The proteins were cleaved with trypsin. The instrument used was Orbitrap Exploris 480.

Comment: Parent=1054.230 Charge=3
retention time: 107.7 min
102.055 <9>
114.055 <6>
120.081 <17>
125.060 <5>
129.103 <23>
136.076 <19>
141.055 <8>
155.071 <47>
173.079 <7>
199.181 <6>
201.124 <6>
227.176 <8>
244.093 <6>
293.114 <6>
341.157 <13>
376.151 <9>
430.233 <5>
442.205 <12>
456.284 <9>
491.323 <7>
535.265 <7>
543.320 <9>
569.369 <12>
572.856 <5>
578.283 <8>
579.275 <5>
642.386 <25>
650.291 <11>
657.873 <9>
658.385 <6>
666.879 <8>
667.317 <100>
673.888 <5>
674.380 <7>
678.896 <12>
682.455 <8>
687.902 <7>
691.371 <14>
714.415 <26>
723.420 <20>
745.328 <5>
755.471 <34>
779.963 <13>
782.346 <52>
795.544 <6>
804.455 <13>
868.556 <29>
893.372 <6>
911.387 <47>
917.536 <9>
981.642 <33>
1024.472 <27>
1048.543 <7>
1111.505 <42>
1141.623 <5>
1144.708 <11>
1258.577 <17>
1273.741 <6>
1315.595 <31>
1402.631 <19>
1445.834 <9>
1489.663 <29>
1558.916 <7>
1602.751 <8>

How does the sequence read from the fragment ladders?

The uncharged mass of the precursor at m/z 1054.230 (3+) is 3159.668 Da.

From the C-terminus, the y series, with water plus one proton (19.018) as its origin:
y(n) 341.157: +322.139 = an unresolved gap
y(n) 442.205: +101.048 = T
y(n) 667.317: +225.112 = maybe P + Q; order not shown
y(n) 782.346: +115.029 = D
y(n) 911.387: +129.041 = E
y(n) 1024.472: +113.085 = L/I
y(n) 1111.505: +87.033 = S
y(n) 1258.577: +147.072 = F
y(n) 1315.595: +57.018 = G
y(n) 1402.631: +87.036 = S
y(n) 1489.663: +87.032 = S
y(n) 1602.751: +113.088 = L/I
Taking the last y ion from MH+ leaves 1557.92 = an unresolved gap

b ladder (N-terminus first), start = proton (1.007):
b(n) 430.233: +429.226 = an unresolved gap
b(n) 543.320: +113.087 = L/I
b(n) 642.386: +99.066 = V
b(n) 755.471: +113.085 = L/I
b(n) 868.556: +113.085 = L/I
b(n) 981.642: +113.086 = L/I
b(n) 1144.708: +163.066 = Y
b(n) 1273.741: +129.033 = E
b(n) 1445.834: +172.093 = maybe A + T; order not shown
b(n) 1558.916: +113.082 = L/I

These steps get as far as [gap 429.226]LVLLLYE[gap 172.093]LLSSGFSLED[gap 225.112]T[gap 322.139], leaving the gaps open. L is written for L/I.

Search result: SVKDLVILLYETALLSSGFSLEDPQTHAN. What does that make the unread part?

429.226 = SVKD (calculated 429.222)
172.093 = TA (calculated 172.085)
225.112 = PQ (calculated 225.111)
322.139 = HAN (calculated 322.139)
Whole peptide: calculated 3159.634 Da, measured 3159.668.

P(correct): 99%
Marked peaks: 667.32 y6, 782.35 y7, 911.39 y8, 1111.51 y10, 755.47 b7, 981.64 b9, 1315.60 y12, 868.56 b8, 1489.66 y14, 1024.47 y9, 714.42 b13-H2O++, 642.39 b6, 723.42 b13++, 136.08 Y immonium, 1402.63 y13, 1258.58 y11, 120.08 F immonium, 341.16 y3, 779.96 b14++, 442.21 y4, 678.90 b12-H2O++, 650.29 y6-NH3, 1144.71 b10, 543.32 b5, 456.28 int(VKDL), 1445.83 b13, 102.06 E immonium, 227.18 int(IL), 1602.75 y15, 687.90 b12++, 535.27 int(PQTHA), 1558.92 b14, 491.32 b9++, 1048.54 parent-NH3+++, 893.37 y8-H2O, 1273.74 b11, 293.11 int(YE), 201.12 int(LS), 199.18 int(IL-CO), 430.23 b4, 572.86 b10++